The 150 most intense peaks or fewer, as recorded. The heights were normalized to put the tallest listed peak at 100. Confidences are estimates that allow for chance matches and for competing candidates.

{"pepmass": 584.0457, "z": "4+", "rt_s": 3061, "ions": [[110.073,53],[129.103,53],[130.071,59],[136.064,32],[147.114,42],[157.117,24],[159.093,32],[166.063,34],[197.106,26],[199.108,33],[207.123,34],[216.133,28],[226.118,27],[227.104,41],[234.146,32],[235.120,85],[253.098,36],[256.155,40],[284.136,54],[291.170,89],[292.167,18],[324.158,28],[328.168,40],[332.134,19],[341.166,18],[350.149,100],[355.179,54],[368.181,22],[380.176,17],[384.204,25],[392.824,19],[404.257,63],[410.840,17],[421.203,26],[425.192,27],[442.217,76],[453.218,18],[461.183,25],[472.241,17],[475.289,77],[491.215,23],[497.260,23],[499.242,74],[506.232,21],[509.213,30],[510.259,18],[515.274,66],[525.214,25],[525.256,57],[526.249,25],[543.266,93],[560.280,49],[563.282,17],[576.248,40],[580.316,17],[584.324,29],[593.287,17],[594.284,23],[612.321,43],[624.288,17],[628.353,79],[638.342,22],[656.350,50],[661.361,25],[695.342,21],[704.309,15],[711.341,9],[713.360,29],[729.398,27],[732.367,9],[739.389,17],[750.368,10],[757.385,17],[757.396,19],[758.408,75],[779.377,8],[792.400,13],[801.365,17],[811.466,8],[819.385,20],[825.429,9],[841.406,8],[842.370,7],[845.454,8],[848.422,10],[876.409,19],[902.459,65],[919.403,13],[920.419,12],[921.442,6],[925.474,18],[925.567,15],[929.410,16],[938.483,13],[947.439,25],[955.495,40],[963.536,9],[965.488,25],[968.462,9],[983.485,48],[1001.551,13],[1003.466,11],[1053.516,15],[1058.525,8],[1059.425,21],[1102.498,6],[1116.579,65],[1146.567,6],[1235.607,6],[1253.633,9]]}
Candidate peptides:
#1 GRNNTLTPEPHDVGSPWAIGSK, very high, 99%
Molecular formula: C101H157N31O33 | Error: -1.0 ppm | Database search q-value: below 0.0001 | From protein: Alpha-1,4-glucan:maltose-1-phosphate maltosyltransferase (glgE, Q8NR39)
Ion assignments: imm H 110.073, y1-H2O 129.103, y1 147.114, imm W 159.093, b2-NH3 197.106, y2-H2O 216.133, y2 234.146, y3 291.170, internal-PEP 324.158, b3 328.168, internal-PHD 350.149, internal-PWA 355.179, y4 404.257, b4-NH3 425.192, b4 442.217, y5 475.289, a5 515.274, b5-H2O 525.256, b5-NH3 526.249, b5 543.266, a6 628.353, b6-H2O 638.342, b6 656.350, y6 661.361, a7 729.398, b7-H2O 739.389, b7 757.396, y7 758.408, b15-H2O++ 779.377, y8 845.454, y9 902.459, b17-NH3++ 921.442, a9 955.495, b9-H2O 965.488, b9 983.485, y10 1001.551, y11 1116.579, y12-H2O 1235.607, y12 1253.633

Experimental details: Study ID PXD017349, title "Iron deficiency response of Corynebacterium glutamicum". Sample organism: Corynebacterium glutamicum ATCC 13032. Experimental condition: strain: ATCC 13032; genotype: wild type; material: cells; medium: glucose minimal medium; time: late exponential phase; treatment: regular iron; dose: 36 µM iron. Digestion: trypsin. Acquisition instrument: TripleTOF 6600.